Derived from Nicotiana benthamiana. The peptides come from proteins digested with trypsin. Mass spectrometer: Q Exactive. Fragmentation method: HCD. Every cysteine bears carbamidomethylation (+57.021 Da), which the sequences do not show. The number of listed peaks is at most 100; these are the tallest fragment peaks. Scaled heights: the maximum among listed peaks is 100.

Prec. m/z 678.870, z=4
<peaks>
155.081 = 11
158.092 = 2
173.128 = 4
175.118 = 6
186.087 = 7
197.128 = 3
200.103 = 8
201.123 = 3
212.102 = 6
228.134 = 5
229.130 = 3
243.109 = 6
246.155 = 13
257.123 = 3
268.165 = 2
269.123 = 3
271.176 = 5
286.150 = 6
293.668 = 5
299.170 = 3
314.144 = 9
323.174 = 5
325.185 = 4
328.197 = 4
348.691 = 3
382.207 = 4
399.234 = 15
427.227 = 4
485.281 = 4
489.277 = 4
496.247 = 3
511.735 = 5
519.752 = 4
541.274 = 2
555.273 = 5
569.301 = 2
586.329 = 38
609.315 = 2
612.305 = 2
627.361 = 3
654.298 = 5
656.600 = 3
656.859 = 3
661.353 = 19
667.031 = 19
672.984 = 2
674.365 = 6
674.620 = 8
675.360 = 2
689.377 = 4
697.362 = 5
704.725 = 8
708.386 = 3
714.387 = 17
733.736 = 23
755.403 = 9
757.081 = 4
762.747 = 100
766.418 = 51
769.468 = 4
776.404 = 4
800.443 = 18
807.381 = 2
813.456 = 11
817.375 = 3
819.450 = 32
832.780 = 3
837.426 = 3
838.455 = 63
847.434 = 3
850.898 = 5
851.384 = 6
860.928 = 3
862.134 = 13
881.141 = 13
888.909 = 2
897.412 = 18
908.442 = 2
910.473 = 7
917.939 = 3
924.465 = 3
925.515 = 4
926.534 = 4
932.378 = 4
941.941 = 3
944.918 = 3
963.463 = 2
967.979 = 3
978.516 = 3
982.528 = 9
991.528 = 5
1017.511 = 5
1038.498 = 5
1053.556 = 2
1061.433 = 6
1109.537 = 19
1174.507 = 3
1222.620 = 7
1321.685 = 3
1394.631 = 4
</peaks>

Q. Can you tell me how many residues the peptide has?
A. 28 amino acid residues.

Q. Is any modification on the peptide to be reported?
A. Modifications to report: none.

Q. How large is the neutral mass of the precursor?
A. That works out to 2711.451 Da: (m/z − 1.00728) × 4.

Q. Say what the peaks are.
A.
y1 +R 175.118
y6 627.361
y9 +GPE 910.473
y13 1321.685
y13^2 661.353
y15^2 +PL 766.418
y19^3 667.031
y20^3 +L 704.725
y22^3 +SS 762.747
y23^3 +I 800.443
y24^3 +G 819.450
y25^3 +G 838.455
y26^3 +A 862.134
y27^3 +G 881.141
b3 +AGA 200.103
b4 +G 257.123
b5 +G 314.144
b6 +I 427.227
b23^3 733.736
y1-17 158.092
y19-17^2 991.528
b7-18 496.247
a4 229.130
a5 286.150
a6 399.234
prec-18^4 674.365
int(GP) 155.081
int(IS-28) 173.128
int(GAG) 186.087
int(PV) 197.128
int(IS) 201.123
int(PN) 212.102
int(GGI) 228.134
int(GAGG) 243.109
int(PNG) 269.123
int(AGGI) 299.170
prec-18^4 13C 674.620

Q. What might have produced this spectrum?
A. AGAGGISSLPVRDPLPSARGPELAPNGR
Match confidence: near certain
Other possibilities: nothing close